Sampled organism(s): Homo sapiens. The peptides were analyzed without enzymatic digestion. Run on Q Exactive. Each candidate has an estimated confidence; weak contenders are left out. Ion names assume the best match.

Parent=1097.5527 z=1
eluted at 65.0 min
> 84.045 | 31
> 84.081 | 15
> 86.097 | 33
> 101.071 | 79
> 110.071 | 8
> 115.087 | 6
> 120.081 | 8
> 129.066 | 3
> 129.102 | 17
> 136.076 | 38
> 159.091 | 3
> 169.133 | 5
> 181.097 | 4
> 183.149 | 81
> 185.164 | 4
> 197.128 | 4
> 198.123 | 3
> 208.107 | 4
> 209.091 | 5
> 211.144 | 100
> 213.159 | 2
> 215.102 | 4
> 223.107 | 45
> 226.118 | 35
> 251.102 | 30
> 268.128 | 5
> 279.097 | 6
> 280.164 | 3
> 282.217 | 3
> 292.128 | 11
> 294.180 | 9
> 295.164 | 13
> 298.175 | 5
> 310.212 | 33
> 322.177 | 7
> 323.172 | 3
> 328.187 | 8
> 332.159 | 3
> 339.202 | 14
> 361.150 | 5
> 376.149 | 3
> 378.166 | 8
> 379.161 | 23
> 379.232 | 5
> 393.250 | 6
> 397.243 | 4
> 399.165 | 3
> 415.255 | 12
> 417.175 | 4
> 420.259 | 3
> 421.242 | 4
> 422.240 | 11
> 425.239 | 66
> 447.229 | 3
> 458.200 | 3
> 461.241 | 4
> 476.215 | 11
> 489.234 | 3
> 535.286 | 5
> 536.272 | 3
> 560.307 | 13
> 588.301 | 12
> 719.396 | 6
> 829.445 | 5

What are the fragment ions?
101.07 → immonium Q
425.24 → internal PIVD
223.11 → a_2
136.08 → immonium Y
86.10 → immonium L/I
310.21 → internal PIV
84.05 → immonium Q-NH3
251.10 → b_2
379.16 → b_3
339.20 → internal QPI
295.16 → y_2
588.30 → internal PIVDY
476.22 → b_4
328.19 → internal IVD
378.17 → internal VDY
719.40 → y_6
829.45 → y_7-H2O
458.20 → b_4-H2O

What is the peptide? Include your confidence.
1. SYQPIVDYI, 99%

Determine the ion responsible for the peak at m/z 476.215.
The peak at m/z 476.215 belongs to b_4, i.e. the first 4 residues (SYQP), charge 1+.

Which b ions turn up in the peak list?
b2, b3 and b4.